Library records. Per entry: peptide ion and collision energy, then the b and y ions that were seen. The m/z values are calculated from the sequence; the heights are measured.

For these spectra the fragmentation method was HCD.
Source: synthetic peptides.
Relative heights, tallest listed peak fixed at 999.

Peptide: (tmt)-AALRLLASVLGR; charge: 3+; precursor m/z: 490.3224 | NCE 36
(175.119 590) [y1]
(232.140 106) [y2]
(301.207 106) [b1]
(321.218 681) [b4^2]
(345.224 197) [y3]
(372.244 394) [b2]
(377.760 76) [b5^2]
(434.303 76) [b6^2]
(444.293 182) [y4]
(469.821 106) [b7^2]
(485.328 333) [b3]
(492.819 30) [y9^2]
(513.337 651) [b8^2]
(531.325 666) [y5]
(562.871 802) [b9^2]
(584.880 182) [y11^2]
(602.362 999) [y6]
(619.413 409) [b10^2]
(641.430 15) [b4]
(647.924 484) [b11^2]
(715.446 560) [y7]
(828.530 469) [y8]
(938.635 15) [b7]
(1025.667 61) [b8]
(1124.735 76) [b9]

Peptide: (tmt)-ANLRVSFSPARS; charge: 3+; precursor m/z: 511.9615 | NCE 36
(106.050 110) [y1]
(215.624 60) [y4^2]
(301.207 170) [b1]
(342.721 500) [b4^2]
(415.250 619) [b2]
(430.241 480) [y4]
(435.772 160) [b6^2]
(509.306 210) [b7^2]
(517.273 400) [y5]
(528.334 300) [b3]
(552.822 999) [b8^2]
(560.317 60) [y10^2]
(601.348 110) [b9^2]
(636.867 440) [b10^2]
(664.341 440) [y6]
(751.373 460) [y7]
(850.442 340) [y8]

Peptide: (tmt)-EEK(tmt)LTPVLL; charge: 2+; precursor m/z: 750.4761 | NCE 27
(245.186 50) [y2]
(359.213 30) [b1]
(441.307 140) [y4]
(479.802 60) [b4^2]
(488.255 20) [b2]
(530.326 390) [b5^2]
(542.355 10) [y5]
(571.373 20) [y8^2]
(578.853 20) [b6^2]
(628.387 789) [b7^2]
(684.929 999) [b8^2]
(958.597 20) [b4]
(1059.645 80) [b5]
(1141.739 10) [y8]

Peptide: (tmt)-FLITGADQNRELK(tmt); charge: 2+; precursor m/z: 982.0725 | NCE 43
(376.276 290) [y1]
(377.239 999) [b1]
(489.360 140) [y2]
(490.323 649) [b2]
(508.806 70) [y6^2]
(603.407 220) [b3]
(618.402 100) [y3]
(673.375 20) [b10^2]
(704.454 80) [b4]
(761.476 70) [b5]
(774.503 40) [y4]
(793.957 20) [y12^2]
(832.513 40) [b6]
(888.546 30) [y5]
(947.540 100) [b7]
(1016.605 190) [y6]
(1075.599 20) [b8]
(1131.632 10) [y7]
(1189.641 10) [b9]
(1259.691 50) [y9]
(1360.738 60) [y10]
(1473.822 30) [y11]
(1474.785 20) [b11]

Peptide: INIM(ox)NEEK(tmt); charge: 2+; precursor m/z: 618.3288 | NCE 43
(228.134 999) [b2]
(341.218 100) [b3]
(376.276 769) [y1]
(448.223 20) [y5^2]
(488.254 30) [b4]
(505.318 709) [y2]
(634.361 330) [y3]
(748.404 509) [y4]
(895.439 40) [y5]

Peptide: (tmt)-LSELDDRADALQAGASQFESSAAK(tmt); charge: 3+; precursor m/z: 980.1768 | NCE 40
(343.254 390) [b1]
(376.276 999) [y1]
(430.286 190) [b2]
(447.313 420) [y2]
(518.350 240) [y3]
(529.788 70) [b7^2]
(559.329 310) [b3]
(605.382 140) [y4]
(622.820 310) [b9^2]
(658.338 120) [b10^2]
(672.413 180) [b4]
(692.414 410) [y5]
(714.880 130) [b11^2]
(778.910 150) [b12^2]
(787.440 599) [b5]
(814.428 80) [b13^2]
(821.457 290) [y6]
(842.939 130) [b14^2]
(878.457 90) [b15^2]
(902.467 210) [b6]
(921.973 80) [b16^2]
(968.525 210) [y7]
(986.003 80) [b17^2]
(1019.032 80) [y18^2]
(1183.616 90) [y9]
(1244.632 160) [b9]
(1298.638 140) [y23^2]
(1311.674 90) [y11]
(1428.753 80) [b11]

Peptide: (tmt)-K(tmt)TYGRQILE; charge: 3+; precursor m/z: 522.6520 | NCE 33
(148.060 633) [y1]
(261.145 699) [y2]
(294.218 566) [b1^2]
(344.742 366) [b2^2]
(426.273 400) [b3^2]
(454.784 166) [b4^2]
(502.287 67) [y4]
(532.834 999) [b5^2]
(596.864 166) [b6^2]
(653.406 466) [b7^2]
(709.948 233) [b8^2]
(715.410 200) [y6]
(878.473 200) [y7]
(979.521 333) [y8]

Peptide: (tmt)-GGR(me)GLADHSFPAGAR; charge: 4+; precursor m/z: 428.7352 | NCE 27
(175.119 40) [y1]
(236.137 400) [y5^2]
(303.178 70) [y3]
(309.672 30) [y6^2]
(336.524 380) [b8^3]
(365.535 450) [b9^3]
(374.215 190) [y4]
(378.240 20) [b6^2]
(414.558 80) [b10^3]
(435.753 639) [b7^2]
(446.909 10) [b11^3]
(471.267 999) [y5]
(504.283 310) [b8^2]
(547.799 360) [b9^2]
(618.336 100) [y6]
(621.333 110) [b10^2]
(705.368 50) [y7]